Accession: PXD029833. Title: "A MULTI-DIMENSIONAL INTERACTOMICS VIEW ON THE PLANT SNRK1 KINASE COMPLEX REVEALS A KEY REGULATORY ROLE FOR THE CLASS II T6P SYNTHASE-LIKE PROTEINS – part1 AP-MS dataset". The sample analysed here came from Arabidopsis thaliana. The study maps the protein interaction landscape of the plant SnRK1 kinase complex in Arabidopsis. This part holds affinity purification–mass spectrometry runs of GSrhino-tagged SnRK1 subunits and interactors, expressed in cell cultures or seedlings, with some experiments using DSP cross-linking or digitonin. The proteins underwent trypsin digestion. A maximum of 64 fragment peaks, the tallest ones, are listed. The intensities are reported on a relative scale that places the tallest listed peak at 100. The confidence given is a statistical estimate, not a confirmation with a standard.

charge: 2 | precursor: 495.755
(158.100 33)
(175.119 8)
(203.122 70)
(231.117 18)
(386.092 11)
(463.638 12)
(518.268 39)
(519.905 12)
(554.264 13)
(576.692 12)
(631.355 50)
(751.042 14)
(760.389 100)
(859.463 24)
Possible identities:
1. MVELTNQR (99%)
Mods: none; Calculated mass: 989.4964 Da; Matched intensity: 74%; Measured neutral mass: 989.495 Da
Peak identities: 760.389 (y(6)); 203.122 (a(2)); 631.355 (y(5)); 518.268 (y(4)); 859.463 (y(7)); 231.117 (b(2)); 175.119 (y(1))